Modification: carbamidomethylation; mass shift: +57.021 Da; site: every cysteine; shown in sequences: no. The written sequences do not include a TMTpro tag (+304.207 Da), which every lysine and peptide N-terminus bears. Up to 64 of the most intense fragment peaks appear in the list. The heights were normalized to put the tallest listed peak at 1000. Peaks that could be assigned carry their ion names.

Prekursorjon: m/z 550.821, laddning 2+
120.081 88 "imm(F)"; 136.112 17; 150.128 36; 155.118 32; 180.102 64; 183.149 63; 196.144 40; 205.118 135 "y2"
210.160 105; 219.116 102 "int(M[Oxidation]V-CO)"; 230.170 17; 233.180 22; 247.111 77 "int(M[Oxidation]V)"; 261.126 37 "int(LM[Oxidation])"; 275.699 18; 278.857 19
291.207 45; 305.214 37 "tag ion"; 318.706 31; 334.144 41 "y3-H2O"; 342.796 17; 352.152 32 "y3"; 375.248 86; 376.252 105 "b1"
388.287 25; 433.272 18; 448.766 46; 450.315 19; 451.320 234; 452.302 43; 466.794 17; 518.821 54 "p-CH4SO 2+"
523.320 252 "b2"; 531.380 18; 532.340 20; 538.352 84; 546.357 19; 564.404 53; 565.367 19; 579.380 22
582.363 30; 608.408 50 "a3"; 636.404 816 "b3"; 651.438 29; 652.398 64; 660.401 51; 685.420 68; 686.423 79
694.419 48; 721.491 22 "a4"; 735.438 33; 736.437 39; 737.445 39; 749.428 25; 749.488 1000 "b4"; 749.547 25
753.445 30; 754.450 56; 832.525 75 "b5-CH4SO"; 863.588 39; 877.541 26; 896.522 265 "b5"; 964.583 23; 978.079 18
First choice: AFLLM[Oxidation]VS
Assignment confidence: almost certain
Elemental formula: C45[13C]7H86N8[15N]2O13S
Bonds covered: 5 of 6
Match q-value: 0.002
From protein: Adenylyl cyclase-associated protein 2 (Cap2, Q9CYT6)
Protein positions: 87-93
Taxon: Mus musculus
Neutral mass: 1099.627 Da

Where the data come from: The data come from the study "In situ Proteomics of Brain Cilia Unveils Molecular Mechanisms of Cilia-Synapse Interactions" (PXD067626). Taxon: Mus musculus. Sample conditions: extract: streptavidin-enriched biotinylated proteins; fraction: fraction 11. Proteins were proteolysed with trypsin. The method of fragmentation was HCD.